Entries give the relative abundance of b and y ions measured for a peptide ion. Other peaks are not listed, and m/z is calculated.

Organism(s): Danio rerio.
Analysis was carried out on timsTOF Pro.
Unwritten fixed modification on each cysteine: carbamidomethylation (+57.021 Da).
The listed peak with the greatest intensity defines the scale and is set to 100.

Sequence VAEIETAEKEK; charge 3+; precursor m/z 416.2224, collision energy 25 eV
276.155 ... 25 <y2>
300.155 ... 33 <b3>
353.193 ... 35 <y6 2+>
404.250 ... 74 <y3>
413.239 ... 24 <b4>
474.256 ... 44 <y8 2+>
533.293 ... 50 <y4>
538.777 ... 53 <y9 2+>
542.282 ... 48 <b5>
574.296 ... 64 <y10 2+>
604.330 ... 88 <y5>
705.378 ... 100 <y6>
834.420 ... 63 <y7>
947.504 ... 30 <y8>
1076.547 ... 40 <y9>

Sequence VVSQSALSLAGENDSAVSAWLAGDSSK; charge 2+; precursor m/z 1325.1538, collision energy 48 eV
286.176 ... 54 <b3>
321.177 ... 43 <y3>
436.204 ... 43 <y4>
493.225 ... 100 <y5>
501.267 ... 43 <b5>
564.262 ... 62 <y6>
572.304 ... 11 <b6>
677.346 ... 57 <y7>
685.388 ... 53 <b7>
772.420 ... 52 <b8>
863.426 ... 26 <y8>
885.504 ... 48 <b9>
934.463 ... 43 <y9>
956.541 ... 49 <b10>
1013.563 ... 48 <b11>
1021.495 ... 36 <y10>
1120.563 ... 26 <y11>
1142.605 ... 26 <b12>
1191.600 ... 24 <y12>
1278.632 ... 34 <y13>
1371.675 ... 12 <b14>
1693.766 ... 13 <y17>

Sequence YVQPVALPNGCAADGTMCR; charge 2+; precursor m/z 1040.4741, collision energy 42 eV
263.139 ... 36 <b2>
335.150 ... 92 <y2>
391.198 ... 31 <b3>
466.190 ... 34 <y3>
488.250 ... 36 <b4>
567.238 ... 12 <y4>
587.319 ... 100 <b5>
624.259 ... 48 <y5>
658.356 ... 13 <b6>
771.440 ... 60 <b7>
881.360 ... 26 <y8>
1041.391 ... 44 <y9>
1098.412 ... 16 <y10>
1212.455 ... 43 <y11>
1309.508 ... 12 <y12>